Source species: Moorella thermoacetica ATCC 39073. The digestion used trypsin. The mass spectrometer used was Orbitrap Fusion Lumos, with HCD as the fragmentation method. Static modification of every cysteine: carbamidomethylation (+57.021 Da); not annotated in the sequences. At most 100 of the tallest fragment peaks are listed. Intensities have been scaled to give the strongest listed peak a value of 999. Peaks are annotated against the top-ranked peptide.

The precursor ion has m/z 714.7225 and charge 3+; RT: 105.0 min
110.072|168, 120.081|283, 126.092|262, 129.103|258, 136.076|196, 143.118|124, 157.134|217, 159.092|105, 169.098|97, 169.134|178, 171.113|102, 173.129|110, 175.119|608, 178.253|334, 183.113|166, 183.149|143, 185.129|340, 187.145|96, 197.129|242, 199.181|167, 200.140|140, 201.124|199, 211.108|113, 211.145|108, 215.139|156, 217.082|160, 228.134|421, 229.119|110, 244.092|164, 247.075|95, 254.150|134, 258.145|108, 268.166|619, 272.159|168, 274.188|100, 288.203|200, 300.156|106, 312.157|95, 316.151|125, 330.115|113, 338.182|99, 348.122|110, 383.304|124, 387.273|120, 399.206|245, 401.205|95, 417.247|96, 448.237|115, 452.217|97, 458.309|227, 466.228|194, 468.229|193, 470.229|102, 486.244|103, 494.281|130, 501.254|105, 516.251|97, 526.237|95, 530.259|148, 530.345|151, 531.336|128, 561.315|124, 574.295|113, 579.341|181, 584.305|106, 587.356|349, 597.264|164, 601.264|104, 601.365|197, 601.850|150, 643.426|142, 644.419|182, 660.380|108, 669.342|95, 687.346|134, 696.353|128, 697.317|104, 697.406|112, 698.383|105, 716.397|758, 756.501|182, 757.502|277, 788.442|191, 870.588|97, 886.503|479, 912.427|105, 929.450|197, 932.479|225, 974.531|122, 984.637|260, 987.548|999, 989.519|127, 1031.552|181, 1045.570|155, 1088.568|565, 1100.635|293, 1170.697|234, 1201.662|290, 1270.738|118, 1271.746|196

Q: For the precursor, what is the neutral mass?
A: M = (m/z − 1.00728) × 3 = 2141.146 Da.

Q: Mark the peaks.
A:
- 126.092: imm. K(ac)-NH3
- 143.118: imm. K(ac)
- 157.134: a2
- 175.119: y1
- 185.129: b2
- 288.203: y2
- 300.156: internal EGL
- 387.273: y3
- 401.205: internal TK[Acetyl]E
- 458.309: y4
- 494.281: y8++
- 587.356: y5
- 698.383: y6-H2O
- 716.397: y6
- 886.503: y7
- 929.450: b9
- 987.548: y8
- 1100.635: y9
- 1270.738: y11

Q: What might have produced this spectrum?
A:
* IAVDMVNEGLITK[Acetyl]EEAVLR - fairly high, 90%

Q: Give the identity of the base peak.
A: m/z 987.548 is identified as y8, representing the last 8 residues (TKEEAVLR), charge 1+.

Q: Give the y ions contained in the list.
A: y1, y2, y3, y4, y5, y6, y7, y8, y9 and y11.

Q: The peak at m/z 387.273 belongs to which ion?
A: m/z 387.273: y3, the last 3 residues (VLR), charge 1+.